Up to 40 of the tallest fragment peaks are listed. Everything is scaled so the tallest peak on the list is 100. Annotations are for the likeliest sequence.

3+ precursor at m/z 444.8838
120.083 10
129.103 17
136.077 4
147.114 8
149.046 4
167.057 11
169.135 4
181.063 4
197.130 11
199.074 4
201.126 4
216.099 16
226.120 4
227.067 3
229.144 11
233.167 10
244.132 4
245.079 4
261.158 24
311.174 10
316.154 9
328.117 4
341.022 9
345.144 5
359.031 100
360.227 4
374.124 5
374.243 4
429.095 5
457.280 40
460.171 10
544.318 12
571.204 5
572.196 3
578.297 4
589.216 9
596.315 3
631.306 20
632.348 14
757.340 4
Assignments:
y1	147.114
y2	261.158
y3	360.227
y4	457.280
y4^2	229.144
y5	544.318
b2	216.099
b3	345.144
b4	460.171
b5	589.216
y1-18	129.103
y2-17	244.132
b2-17	199.074
b3-17	328.117
b5-18	571.204
int(PVN)	311.174
int(EDE)	374.124
Interpretation: SQEDEISSPVNK
How sure: 99%
Also possible: -
Modified residues: none
Formula: C54H89N15O24
Theoretical neutral mass: 1331.6205 Da
Mass error: +6.8 ppm
Share of listed intensity explained: 43%
Protein: Telomere-associated protein RIF1 (RIF1, Q5UIP0)
Location: 2189-2200
Residues the ladder does not order: S1-Q2, I6-S7

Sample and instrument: Sampled organism(s): Homo sapiens. Protein cleavage by trypsin. Peptides were fragmented with HCD.